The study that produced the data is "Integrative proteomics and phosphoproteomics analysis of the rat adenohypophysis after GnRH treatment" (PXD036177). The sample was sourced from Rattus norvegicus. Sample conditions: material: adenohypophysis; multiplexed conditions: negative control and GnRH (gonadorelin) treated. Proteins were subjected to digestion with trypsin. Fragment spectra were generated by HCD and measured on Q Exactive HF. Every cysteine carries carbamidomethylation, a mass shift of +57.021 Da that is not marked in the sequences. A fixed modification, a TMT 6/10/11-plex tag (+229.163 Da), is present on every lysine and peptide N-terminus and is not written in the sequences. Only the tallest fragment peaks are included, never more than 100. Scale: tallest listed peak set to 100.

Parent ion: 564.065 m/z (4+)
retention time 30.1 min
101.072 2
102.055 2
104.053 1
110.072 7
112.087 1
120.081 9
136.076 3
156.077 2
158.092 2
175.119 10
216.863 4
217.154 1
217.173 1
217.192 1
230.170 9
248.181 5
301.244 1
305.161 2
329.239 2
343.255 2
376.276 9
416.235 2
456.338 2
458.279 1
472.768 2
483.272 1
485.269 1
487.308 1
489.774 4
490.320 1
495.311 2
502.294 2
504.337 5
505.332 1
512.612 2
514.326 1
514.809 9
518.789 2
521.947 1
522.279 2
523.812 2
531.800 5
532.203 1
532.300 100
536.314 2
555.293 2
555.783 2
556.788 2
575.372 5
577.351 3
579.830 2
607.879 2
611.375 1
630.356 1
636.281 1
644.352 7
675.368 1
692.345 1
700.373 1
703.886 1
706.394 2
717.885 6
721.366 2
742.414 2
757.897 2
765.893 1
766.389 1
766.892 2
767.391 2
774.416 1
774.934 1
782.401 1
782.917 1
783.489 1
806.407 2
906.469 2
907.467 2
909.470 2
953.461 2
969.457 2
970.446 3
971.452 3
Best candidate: VNKDNEEFIESNK, probability 90%
Share of listed intensity explained: 17%
Bond coverage: 8 of 12
From protein: Ceruloplasmin (Cp, A0A8I6A708)
Protein positions: 939-951
Protein's organism: Rattus norvegicus
Stretches of unproven order: N2-E6
Labelled peaks: E immonium 102.055; F immonium 120.081; cleaved tag 230.170; a1 301.244; b1 329.239; y1 376.276; y2 490.320; y3 577.351; b6²⁺ 579.830; b7²⁺ 644.352; y4 706.394; b8²⁺ 717.885